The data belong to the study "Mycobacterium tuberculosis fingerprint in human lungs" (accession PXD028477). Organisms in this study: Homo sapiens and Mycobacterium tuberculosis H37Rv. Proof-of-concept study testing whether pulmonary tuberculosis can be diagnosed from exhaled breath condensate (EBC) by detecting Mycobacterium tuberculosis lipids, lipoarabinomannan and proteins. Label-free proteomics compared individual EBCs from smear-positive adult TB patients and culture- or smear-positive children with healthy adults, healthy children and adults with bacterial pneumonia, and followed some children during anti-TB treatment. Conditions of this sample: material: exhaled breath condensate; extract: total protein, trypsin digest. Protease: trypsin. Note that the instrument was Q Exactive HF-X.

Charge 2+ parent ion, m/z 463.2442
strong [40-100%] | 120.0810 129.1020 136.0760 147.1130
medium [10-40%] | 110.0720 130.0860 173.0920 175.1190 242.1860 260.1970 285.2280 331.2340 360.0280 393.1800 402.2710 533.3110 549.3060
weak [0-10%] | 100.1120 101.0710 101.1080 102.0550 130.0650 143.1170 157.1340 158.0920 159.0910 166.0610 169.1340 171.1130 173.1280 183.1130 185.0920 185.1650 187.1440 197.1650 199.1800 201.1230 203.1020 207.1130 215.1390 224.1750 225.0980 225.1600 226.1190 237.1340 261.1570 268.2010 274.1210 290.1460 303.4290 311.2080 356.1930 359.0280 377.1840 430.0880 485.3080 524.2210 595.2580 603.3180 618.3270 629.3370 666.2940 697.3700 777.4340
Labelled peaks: y1 +K at 147.1130, y2 +L at 260.1970, y3 +A at 331.2340, y4 +A at 402.2710, y5 +M at 533.3110, b2 +KL at 242.1860, b3 +C[+47.9847] at 393.1800, b4 +M at 524.2210, b5 +A at 595.2580, b6 +A at 666.2940, y1-H2O at 129.1020, y1-NH3 at 130.0860, b2-H2O at 224.1750, b2-NH3 at 225.1600, a1 at 101.1080, int MAA at 274.1210
Rank 1: KLC[+47.9847]MAALK
Confidence: very likely, 90%
Mods: trioxidation on C3; Precursor mass error: -3.7 ppm; Explained intensity: 41%; Bonds covered: 6 of 7